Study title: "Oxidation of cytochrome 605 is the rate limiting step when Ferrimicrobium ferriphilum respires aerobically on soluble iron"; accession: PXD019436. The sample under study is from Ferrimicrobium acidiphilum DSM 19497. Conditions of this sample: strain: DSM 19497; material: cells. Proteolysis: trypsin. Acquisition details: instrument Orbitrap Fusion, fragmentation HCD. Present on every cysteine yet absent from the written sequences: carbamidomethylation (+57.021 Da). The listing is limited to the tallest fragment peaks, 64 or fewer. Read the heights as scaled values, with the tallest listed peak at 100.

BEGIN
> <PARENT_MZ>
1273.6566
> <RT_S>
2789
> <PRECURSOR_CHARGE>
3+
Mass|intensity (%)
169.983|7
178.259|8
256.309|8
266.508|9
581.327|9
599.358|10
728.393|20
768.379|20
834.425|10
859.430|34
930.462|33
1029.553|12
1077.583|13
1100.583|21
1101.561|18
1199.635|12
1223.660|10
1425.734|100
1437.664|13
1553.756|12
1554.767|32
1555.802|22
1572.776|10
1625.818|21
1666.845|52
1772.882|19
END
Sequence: VAAEVAAGQQAGNDATVIPAVIFAEPEVAVAGLGEQEAR
Certainty: 90%
Mods: none | Chemical formula: C166H268N46O57 | Calculated mass: 3817.9486 Da | Matched intensity: 67% | Bonds covered: 10 of 38 | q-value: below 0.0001 | Protein: Dihydrolipoyl dehydrogenase (pdhD1, A0A0D8FUU0) | Location: 333-371 | Protein's organism: Ferrimicrobium acidiphilum | Measured neutral mass: 3817.948 Da | Residues the ladder does not order: V1-V17, P19-I22, P26-E27, A29-V30, G32-R39
Matched peaks: 599.36: internal PAVIFA | 859.43: y8 | 930.46: y9 | 1100.58: y11 | 1199.64: y12 | 1425.73: y14 | 1437.66: b16-NH3 | 1553.76: b17 | 1554.77: y15 | 1625.82: y16 | 1666.85: b18 | 1772.88: y17